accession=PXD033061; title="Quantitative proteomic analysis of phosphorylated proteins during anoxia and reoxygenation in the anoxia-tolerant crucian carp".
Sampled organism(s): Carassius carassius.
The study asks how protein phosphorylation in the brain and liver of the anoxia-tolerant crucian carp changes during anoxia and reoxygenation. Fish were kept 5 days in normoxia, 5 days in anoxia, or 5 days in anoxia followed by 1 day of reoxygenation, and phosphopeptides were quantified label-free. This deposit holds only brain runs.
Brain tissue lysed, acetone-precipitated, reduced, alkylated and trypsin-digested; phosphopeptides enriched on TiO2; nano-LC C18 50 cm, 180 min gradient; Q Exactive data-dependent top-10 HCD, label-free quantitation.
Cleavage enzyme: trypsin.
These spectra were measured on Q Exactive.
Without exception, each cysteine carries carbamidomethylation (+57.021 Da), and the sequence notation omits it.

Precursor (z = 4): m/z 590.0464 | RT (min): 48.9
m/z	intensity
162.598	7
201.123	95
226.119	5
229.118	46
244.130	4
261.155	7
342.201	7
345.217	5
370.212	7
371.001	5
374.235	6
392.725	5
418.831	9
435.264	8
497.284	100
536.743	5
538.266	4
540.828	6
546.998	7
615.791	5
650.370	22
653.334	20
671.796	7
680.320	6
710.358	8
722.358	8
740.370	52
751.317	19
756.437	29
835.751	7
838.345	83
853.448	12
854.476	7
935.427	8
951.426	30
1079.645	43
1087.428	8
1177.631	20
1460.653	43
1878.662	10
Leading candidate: HKLEIYITEGTHSTEEDINK
Estimated confidence: 0.90
Runners-up: none
Modifications: none; Molecular formula: C102H161N27O37; Calculated monoisotopic mass: 2356.1547 Da; Error: +0.8 ppm; Matched intensity: 12%; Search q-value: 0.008; Residues the ladder does not order: H1-Y6, T8-E9, G10-T11, S13-D17, N19-K20
Peak labels: 244.130 -> y2-NH3 | 261.155 -> y2 | 374.235 -> y3 | 392.725 -> b6++ | 536.743 -> y9++ | 615.791 -> y11++ | 671.796 -> y12-NH3++ | 935.427 -> y8 | 1460.653 -> y13